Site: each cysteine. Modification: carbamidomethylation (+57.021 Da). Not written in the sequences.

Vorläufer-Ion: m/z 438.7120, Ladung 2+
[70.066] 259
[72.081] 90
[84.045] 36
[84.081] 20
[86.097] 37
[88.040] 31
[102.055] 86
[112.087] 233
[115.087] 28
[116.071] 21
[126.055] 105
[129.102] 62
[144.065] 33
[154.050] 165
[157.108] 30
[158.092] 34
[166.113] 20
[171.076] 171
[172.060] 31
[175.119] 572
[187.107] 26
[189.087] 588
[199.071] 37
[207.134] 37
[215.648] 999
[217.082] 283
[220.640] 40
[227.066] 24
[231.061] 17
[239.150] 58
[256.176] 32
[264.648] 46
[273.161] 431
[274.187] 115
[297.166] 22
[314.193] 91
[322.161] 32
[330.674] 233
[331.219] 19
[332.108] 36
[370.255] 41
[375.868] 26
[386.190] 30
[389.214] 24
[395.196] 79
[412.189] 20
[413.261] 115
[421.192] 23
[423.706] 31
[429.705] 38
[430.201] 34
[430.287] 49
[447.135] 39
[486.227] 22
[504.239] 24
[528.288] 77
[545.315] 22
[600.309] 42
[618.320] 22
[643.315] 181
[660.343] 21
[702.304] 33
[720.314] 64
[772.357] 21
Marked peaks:
y1 +R: 175.119
y2 +R: 331.219
y3 +V: 430.287
y4 +D: 545.315
y4++: 273.161
y5 +D: 660.343
y5++: 330.674
y6++ +E: 395.196
b2 +SE: 217.082
b3 +D: 332.108
b4 +D: 447.135
b6 +VR: 702.304
y1-H2O: 157.108
y1-NH3: 158.092
y2-NH3: 314.193
y3-NH3: 413.261
y4-NH3: 528.288
y4-NH3++: 264.648
y5-NH3: 643.315
y5-NH3++: 322.161
y6-NH3: 772.357
y6-H2O++: 386.190
b2-H2O: 199.071
a2: 189.087
precursor-H2O++: 429.705
precursor-NH3++: 430.201
internal DD: 231.061
internal VR: 256.176
internal DDVR: 486.227
V immonium: 72.081
E-H2O immonium: 84.045
D immonium: 88.040
E immonium: 102.055
R-NH3 immonium: 112.087
Peptide: SEDDVRR - very strong, 99%
Precursor mass error: -0.3 ppm
Bond coverage: 6 of 6
From protein: CUGBP Elav-like family member 4 (CELF4, Q9BZC1)
Position in protein: 164-170
Protein's organism: Homo sapiens
Precursor neutral mass: 875.409 Da
Order taken from the database: none

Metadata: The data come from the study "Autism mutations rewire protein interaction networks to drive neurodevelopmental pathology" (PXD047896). Sample organism: Homo sapiens. Sample conditions: method: Orbitrap Fusion Lumos, label-free. The digestion used trypsin. Which fragmentation method? HCD.